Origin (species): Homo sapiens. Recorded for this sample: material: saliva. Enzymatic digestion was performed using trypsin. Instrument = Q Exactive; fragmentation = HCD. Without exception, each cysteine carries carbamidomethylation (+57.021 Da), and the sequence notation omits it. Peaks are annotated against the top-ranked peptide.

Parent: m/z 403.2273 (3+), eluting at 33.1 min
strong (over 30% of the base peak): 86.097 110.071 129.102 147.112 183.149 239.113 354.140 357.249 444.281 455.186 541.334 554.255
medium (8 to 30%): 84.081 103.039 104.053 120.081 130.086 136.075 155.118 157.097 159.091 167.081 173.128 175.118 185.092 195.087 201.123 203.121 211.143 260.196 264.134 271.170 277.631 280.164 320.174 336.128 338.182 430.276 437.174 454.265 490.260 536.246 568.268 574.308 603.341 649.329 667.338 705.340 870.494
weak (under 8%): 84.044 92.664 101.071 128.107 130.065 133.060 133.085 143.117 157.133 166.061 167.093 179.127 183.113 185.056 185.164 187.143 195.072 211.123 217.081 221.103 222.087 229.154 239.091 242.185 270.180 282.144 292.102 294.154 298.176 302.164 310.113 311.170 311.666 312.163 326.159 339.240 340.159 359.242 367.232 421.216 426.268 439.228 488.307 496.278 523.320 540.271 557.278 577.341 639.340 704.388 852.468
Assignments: 84.081 K-NH3 immonium | 86.097 L/I immonium | 110.071 H immonium | 129.102 y1-H2O | 130.086 y1-NH3 | 147.112 y1 | 157.097 PS-CO internal | 167.081 PS-H2O internal | 173.128 a2 | 179.127 y3++ | 183.113 b2-H2O | 183.149 LP-CO internal | 185.092 PS internal | 201.123 b2 | 211.143 LP internal | 217.081 TD internal | 221.103 TH-H2O internal | 239.113 TH internal | 242.185 y2-H2O | 260.196 y2 | 264.134 PSP-H2O internal | 271.170 y5++ | 277.631 b5++ | 280.164 LPS-H2O internal | 282.144 PSP internal | 298.176 LPS internal | 320.174 b3-H2O | 336.128 HTD-H2O internal | 338.182 b3 | 339.240 y3-H2O | 340.159 THT internal | 354.140 HTD internal | 357.249 y3 | 421.216 b4-H2O | 426.268 y4-H2O | 439.228 b4 | 444.281 y4 | 455.186 THTD internal | 523.320 y5-H2O | 536.246 b5-H2O | 541.334 y5 | 554.255 b5 | 639.340 a6 | 649.329 b6-H2O | 667.338 b6 | 870.494 y8
Possible identities:
1) VTHTDLPSPLK - 99%
Modified residues: none | Formula: C54H90N14O17 | Explained intensity: 70% | Cleavages seen: 9 of 10 | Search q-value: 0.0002